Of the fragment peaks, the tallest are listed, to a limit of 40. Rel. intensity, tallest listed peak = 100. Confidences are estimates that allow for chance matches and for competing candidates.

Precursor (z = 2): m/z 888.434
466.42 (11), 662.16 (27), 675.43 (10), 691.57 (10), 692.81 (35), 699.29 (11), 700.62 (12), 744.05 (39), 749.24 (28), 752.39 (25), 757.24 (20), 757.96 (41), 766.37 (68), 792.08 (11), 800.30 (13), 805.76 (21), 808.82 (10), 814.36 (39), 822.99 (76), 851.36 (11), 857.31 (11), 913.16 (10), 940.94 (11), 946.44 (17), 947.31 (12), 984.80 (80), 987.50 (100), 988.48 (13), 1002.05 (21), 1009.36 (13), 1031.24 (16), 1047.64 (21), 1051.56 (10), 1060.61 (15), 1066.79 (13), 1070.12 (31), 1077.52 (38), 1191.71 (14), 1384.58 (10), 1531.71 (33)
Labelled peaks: 691.57 = y6+; 851.36 = y7+ +C[Carbamidomethyl]; 1077.52 = y9+ +PE; 1191.71 = y10+ +N; 699.29 = b6+; 1384.58 = b12+; 692.81 = b12++; 822.99 = b14++ +FI; 1060.61 = y9-NH3+; 766.37 = y13++ or b13++; 1531.71 = y13+ or b13+
Leading candidate: DEILNNPEC[Carbamidomethyl]KNGFIL
Certainty: 98%
Modifications: carbamidomethylation on C9 | Elemental formula: C77H122N20O26S | Monoisotopic mass: 1774.8560 Da | Cleavages seen: 6 of 14 | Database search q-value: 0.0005 | Organism: Schizosaccharomyces pombe | Order not shown by the fragments: D1-N5, P7-E8, K10-G12, F13-I14

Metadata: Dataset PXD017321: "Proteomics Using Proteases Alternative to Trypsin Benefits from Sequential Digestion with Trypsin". The sample was taken from Schizosaccharomyces pombe OY26. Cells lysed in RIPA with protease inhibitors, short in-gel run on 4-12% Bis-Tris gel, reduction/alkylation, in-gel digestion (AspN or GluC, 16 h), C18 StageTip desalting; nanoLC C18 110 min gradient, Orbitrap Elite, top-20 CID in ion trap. The sample: strain: oy26; material: whole cell lysate; extract: in-gel digest with AspN. Cleaved with Asp-N. Instrument: LTQ Orbitrap Elite (fragmentation by CID). Low-resolution MS/MS; allow 0.5 m/z on fragment masses.